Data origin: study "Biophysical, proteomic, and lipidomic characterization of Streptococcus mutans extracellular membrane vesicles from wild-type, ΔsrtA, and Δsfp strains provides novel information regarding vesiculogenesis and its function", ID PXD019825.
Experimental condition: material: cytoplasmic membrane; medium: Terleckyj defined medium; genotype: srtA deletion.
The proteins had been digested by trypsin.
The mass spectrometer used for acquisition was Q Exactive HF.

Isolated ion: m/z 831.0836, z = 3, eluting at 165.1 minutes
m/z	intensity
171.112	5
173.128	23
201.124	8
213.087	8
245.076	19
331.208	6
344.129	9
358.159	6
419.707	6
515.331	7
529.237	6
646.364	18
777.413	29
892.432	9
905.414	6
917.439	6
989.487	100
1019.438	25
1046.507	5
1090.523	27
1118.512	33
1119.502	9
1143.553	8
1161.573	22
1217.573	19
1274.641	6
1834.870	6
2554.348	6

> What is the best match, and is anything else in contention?
IN(deam)GGWLDFDVVIATPDMMAIVGR
Confidence: high, 90%

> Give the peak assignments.
- 331.21: y3
- 515.33: y5
- 646.36: y6
- 777.41: y7
- 892.43: y8
- 989.49: y9
- 1090.52: y10
- 1161.57: y11
- 1274.64: y12
- 529.24: b5
- 1019.44: b9
- 1118.51: b10
- 1217.57: b11
- 1143.55: y11-18
- 201.12: a2
- 213.09: int PD

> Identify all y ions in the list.
y3, y5, y6, y7, y8, y9, y10, y11 and y12.